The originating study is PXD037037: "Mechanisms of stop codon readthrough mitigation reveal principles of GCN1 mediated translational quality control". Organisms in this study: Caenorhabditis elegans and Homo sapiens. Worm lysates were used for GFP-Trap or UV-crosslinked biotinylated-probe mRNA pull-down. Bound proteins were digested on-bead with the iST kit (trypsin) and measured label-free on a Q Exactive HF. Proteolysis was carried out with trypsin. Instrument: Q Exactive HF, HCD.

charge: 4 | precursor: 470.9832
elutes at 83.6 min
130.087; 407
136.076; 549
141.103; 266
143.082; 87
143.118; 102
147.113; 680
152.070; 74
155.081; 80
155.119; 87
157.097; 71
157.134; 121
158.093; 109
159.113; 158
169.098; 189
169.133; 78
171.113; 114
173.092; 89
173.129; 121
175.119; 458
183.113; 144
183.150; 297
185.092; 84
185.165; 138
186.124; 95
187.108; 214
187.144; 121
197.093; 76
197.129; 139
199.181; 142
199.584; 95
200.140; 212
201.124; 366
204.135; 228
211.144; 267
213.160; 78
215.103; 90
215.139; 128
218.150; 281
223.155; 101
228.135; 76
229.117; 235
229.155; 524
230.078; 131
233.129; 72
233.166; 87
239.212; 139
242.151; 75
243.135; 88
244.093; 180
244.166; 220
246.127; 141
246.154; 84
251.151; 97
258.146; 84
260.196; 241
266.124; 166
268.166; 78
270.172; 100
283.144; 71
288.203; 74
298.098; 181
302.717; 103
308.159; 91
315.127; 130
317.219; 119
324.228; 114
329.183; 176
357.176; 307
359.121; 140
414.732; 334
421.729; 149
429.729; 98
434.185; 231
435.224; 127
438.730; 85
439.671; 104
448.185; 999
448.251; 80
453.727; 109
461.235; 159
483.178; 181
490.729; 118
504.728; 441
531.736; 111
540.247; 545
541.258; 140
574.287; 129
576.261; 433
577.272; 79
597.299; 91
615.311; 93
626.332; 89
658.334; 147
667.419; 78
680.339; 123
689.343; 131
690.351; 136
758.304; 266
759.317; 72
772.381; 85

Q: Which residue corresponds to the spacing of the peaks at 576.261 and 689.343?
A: The peaks are 113.082 apart, matching leucine or isoleucine (L/I) with residue mass 113.084.

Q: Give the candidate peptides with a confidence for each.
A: HC(cam)QGFGAHLAIIDNEAK (0.99)

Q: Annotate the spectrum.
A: 130.087 is y1-NH3, 147.113 is y1, 200.140 is y2-H2O, 201.124 is y2-NH3, 218.150 is y2, 266.124 is internal-GAH, 298.098 is b2, 329.183 is y3-H2O, 359.121 is internal-DNE, 439.671 is b8-NH3^2, 448.185 is b8^2, 461.235 is y4, 483.178 is b4, 504.728 is b9^2, 531.736 is b10-NH3^2, 540.247 is b10^2, 576.261 is y5, 689.343 is y6, 758.304 is b7